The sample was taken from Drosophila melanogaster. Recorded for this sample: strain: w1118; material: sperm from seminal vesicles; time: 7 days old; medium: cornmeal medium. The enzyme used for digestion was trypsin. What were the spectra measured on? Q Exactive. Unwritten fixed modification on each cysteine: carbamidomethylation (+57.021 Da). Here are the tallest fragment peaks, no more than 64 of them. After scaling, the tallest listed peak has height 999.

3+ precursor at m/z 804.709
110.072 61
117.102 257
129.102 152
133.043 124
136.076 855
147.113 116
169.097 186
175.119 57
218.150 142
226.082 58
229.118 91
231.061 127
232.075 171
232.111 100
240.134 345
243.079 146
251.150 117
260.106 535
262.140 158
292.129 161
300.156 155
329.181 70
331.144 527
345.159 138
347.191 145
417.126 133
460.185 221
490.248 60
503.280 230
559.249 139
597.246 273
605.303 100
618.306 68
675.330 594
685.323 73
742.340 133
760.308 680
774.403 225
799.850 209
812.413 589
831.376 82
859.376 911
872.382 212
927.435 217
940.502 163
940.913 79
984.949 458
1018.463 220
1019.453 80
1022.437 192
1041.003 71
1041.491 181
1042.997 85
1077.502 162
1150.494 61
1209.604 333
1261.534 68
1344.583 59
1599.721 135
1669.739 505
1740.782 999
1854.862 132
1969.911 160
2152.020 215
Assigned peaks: 147.113 (y1+), 262.140 (y2+), 490.248 (y4+), 618.306 (y5+), 812.413 (y7+), 940.502 (y8+), 1209.604 (y11+), 605.303 (y11++), 685.323 (y12++), 742.340 (y13++), 799.850 (y14++), 1669.739 (y15+), 1740.782 (y16+), 927.435 (y17++), 984.949 (y18++), 1041.491 (y19++), 260.106 (b2+), 331.144 (b3+), 559.249 (b5+), 129.102 (y1-H2O+), 232.111 (a2+), 300.156 (internal ALD), 345.159 (internal CAL), 460.185 (internal CALD), 133.043 (C(cam) immonium)
Ranked matches:
* VCALDIAAN[Deamidated]NCPGDKPPQVEDK: 90%
* VCALDIAANN[Deamidated]CPGDKPPQVEDK: 10%
PTMs: deamidation on N9
Calculated monoisotopic mass: 2411.1097 Da
Intensity explained: 45%
Protein match: Succinate dehydrogenase [ubiquinone] flavoprotein subunit, mitochondrial (SdhAL, Q8SX97)